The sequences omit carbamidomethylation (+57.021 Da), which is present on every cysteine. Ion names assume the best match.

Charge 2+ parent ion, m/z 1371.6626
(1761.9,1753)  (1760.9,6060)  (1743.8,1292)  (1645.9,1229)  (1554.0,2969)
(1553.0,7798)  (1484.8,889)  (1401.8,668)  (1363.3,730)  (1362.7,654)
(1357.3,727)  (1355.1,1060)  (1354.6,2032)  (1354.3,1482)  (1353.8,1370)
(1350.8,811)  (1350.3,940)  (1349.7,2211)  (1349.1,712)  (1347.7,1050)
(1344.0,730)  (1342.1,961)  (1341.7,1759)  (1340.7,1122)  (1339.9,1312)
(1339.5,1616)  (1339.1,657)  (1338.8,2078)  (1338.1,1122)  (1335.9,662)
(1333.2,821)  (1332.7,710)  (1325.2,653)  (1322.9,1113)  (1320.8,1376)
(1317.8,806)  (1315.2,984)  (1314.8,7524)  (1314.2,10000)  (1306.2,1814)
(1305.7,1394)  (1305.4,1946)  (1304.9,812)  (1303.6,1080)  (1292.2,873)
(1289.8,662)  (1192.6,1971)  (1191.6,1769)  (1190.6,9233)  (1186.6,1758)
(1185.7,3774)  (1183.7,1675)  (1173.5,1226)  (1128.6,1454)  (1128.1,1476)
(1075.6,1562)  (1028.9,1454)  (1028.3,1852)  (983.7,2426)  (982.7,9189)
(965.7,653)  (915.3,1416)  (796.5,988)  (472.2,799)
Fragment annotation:
472.2	y4
796.5	y7 +PVK
982.7	y9 +VS
1338.8	y13
1553.0	y15 +LT
1314.2	y24++
1075.6	b9
1190.6	b10 +D
1303.6	b11 +L
1645.9	b15
1760.9	b16 +D
965.7	y9-NH3
1183.7	y22-H2O++
1305.4	y24-H2O++
1173.5	b10-NH3
1484.8	b13-NH3
1743.8	b16-NH3
1362.7	parent-H2O++
983.7	y9 isotope
1191.6	b10 isotope
1554.0	y15 isotope
1761.9	b16 isotope
Sequence: DNEEREQSSDLTPSGDVSPVKPLSR 90%
Modifications: none
Formula: C112H184N34O46
Theoretical neutral mass: 2741.3104 Da
Explained intensity: 54%
Backbone bonds with an ion: 9 of 24
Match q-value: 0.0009
Species: Homo sapiens
Measured neutral mass: 2741.311 Da
Residues whose order the peaks leave open: N2-S9, P13-G15, V17-S18, P19-K21, P22-R25

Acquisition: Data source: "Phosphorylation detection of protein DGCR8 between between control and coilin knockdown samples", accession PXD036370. Species of origin: Homo sapiens. Sample details: material: DGCR8 protein gel band; genotype: coilin knockdown; extract: in-gel tryptic digest. The proteins were cleaved with trypsin. Run on Orbitrap Fusion, fragmented with CID. MS2 resolution: low (0.5 m/z tolerance).